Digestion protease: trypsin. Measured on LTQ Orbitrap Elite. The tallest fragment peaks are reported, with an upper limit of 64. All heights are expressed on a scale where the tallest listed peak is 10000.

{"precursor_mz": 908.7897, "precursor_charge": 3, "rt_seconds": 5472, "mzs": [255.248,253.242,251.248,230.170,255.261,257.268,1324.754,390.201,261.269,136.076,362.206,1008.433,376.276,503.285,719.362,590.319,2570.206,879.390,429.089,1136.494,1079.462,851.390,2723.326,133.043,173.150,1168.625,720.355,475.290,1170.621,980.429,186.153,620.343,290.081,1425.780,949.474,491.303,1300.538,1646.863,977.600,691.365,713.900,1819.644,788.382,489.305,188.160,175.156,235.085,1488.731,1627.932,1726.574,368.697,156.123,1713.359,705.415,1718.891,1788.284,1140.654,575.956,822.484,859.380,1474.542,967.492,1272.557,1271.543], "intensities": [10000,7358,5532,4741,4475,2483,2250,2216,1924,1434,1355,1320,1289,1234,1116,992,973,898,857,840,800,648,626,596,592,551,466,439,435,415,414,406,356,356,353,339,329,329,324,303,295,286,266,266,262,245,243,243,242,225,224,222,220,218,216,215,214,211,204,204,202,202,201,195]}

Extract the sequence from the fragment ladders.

Since the precursor at m/z 908.7897 has charge 3+, its neutral mass is 2723.347 Da.

We read the y series from the C-terminus, starting from water plus a proton (19.018):
y1 376.276: +357.258 = K(+229.16)
y2 491.303: +115.027 = D
y3 620.343: +129.040 = E
y4 977.600: +357.257 = K(+229.16)
y5 1140.654: +163.054 = Y
y7 1324.754: +184.100 = a gap consistent with P + S
Whole peptide (MH+) minus the last y ion: 1399.60 = a gap of unknown composition

b ladder, starting at 1.007 for a proton, read from the N-terminus:
b1 390.201: +389.194 = C(+57.02) with the terminal +229.16
b2 503.285: +113.084 = L/I
b3 590.319: +87.034 = S
b4 719.362: +129.043 = E
b5 879.390: +160.028 = C(+57.02)
b6 1008.433: +129.043 = E
b7 1079.462: +71.029 = A
b8 1136.494: +57.032 = G

The complement of y 1324.754 lies 264.11 from b 1136.494: a gap consistent with T + Y

These steps get as far as [TMT6plex]-C[Carbamidomethyl]LSEC[Carbamidomethyl]EAG<264.11><184.100>YK[TMT6plex]EDK[TMT6plex], leaving the gaps open. Mass does not tell L from I, so L stands for either.

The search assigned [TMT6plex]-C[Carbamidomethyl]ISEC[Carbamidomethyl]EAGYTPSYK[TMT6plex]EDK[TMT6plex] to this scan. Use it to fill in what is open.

YT weighs 264.111, for the gap of 264.11.
PS weighs 184.085, for the gap of 184.100.
The peptide's calculated mass is 2723.339 Da.

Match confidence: 99%
Ion assignments: [(133.043, "Imm-C(cam)"), (136.076, "Imm-Y"), (230.170, "intact tag"), (362.206, "a1"), (376.276, "y1"), (390.201, "b1"), (475.290, "a2"), (489.305, "y4(2+)"), (491.303, "y2"), (503.285, "b2"), (590.319, "b3"), (620.343, "y3"), (691.365, "a4"), (705.415, "PSYK[TMT6plex] internal"), (719.362, "b4"), (851.390, "a5"), (879.390, "b5"), (977.600, "y4"), (1008.433, "b6"), (1079.462, "b7"), (1136.494, "b8"), (1140.654, "y5"), (1324.754, "y7"), (1425.780, "y8")]